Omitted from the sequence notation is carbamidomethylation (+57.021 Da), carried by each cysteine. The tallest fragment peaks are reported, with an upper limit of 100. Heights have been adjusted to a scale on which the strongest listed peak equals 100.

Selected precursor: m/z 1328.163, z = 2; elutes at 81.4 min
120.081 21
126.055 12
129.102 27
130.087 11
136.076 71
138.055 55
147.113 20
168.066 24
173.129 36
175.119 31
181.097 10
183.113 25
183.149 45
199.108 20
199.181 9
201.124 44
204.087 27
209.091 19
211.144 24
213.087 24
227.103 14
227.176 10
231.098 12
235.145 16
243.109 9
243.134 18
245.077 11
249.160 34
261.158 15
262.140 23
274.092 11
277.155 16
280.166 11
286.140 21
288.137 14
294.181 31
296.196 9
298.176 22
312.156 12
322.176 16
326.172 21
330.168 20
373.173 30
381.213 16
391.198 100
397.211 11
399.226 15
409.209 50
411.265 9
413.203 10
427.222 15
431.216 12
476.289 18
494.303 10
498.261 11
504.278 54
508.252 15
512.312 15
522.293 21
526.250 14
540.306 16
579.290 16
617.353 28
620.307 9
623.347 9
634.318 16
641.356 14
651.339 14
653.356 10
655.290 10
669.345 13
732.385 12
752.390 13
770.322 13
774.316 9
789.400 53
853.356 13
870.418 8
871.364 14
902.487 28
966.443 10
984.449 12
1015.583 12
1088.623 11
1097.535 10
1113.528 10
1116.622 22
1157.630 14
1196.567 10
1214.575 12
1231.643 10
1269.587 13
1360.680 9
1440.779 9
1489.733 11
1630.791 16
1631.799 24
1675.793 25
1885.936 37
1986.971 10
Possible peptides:
  EPISLETPIGEEEDTLLGDLIEDK | high, 99%
Calculated monoisotopic mass: 2654.3062 Da
Bond coverage: 17 of 23
From protein: RNA polymerase sigma factor RpoD (rpoD, Q73N10)
Position in protein: 509-532
Taxon: Treponema denticola
Residues whose order the peaks leave open: E1-P2, I3-S4, P8-I9, G10-E11, L20-E22
Interpreted peaks: 147.113 (y1) | 262.140 (y2) | 617.353 (y5) | 732.385 (y6) | 789.400 (y7) | 902.487 (y8) | 1015.583 (y9) | 1116.622 (y10) | 1231.643 (y11) | 1360.680 (y12) | 1489.733 (y13) | 1675.793 (y15) | 1885.936 (y17) | 1986.971 (y18) | 227.103 (b2) | 427.222 (b4) | 540.306 (b5) | 669.345 (b6) | 129.102 (y1-H2O) | 130.087 (y1-NH3) | 373.173 (y3-H2O) | 209.091 (b2-H2O) | 322.176 (b3-H2O) | 409.209 (b4-H2O) | 522.293 (b5-H2O) | 651.339 (b6-H2O) | 752.390 (b7-H2O) | 199.108 (a2) | 399.226 (a4) | 512.312 (a5) | 641.356 (a6) | 280.166 (internal PIS-H2O) | 286.140 (internal LGD) | 298.176 (internal PIS) | 312.156 (internal SLE-H2O) | 330.168 (internal SLE) | 397.211 (internal PIGE) | 411.265 (internal PISL) | 431.216 (internal SLET) | 526.250 (internal PIGEE)

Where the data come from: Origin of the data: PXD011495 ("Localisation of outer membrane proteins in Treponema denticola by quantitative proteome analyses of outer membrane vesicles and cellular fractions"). Material from Treponema denticola ATCC 35405 was analysed. Recorded for this sample: strain: ATCC 35405. Cleaved with trypsin. MS/MS on Q Exactive, fragmentation by HCD.